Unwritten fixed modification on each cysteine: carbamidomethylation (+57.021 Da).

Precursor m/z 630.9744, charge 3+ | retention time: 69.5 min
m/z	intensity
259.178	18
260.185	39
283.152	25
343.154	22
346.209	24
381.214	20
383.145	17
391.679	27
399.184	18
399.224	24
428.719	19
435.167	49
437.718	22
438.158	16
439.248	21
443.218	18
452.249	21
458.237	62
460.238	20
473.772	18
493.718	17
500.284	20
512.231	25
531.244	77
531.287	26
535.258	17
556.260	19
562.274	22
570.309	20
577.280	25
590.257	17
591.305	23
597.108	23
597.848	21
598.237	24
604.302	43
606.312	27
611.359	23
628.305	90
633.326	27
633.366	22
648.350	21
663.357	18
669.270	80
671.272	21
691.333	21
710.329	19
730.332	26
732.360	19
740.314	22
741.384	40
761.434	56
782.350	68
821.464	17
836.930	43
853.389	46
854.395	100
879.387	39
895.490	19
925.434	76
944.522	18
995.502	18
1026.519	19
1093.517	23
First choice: (+26)-YGGMYALALAYSGTANNK (high, 85%); else something unlisted (very low, 15%)
Modifications: an acetaldehyde adduct on the N-terminus; Mass error: +1.7 ppm; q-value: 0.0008; Measured neutral mass: 1889.901 Da
Explained peaks: 435.17: b4; 598.24: b5; 604.30: y6; 669.27: b6; 691.33: y7; 782.35: b7; 853.39: b8; 854.40: y8; 925.43: y9

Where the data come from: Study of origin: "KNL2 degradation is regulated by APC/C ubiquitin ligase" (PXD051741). The origin of the sample is Arabidopsis thaliana. Sample conditions: extract: IgG bead affinity purification, in-gel tryptic digest. The proteins were cleaved with trypsin. Instrument | maXis.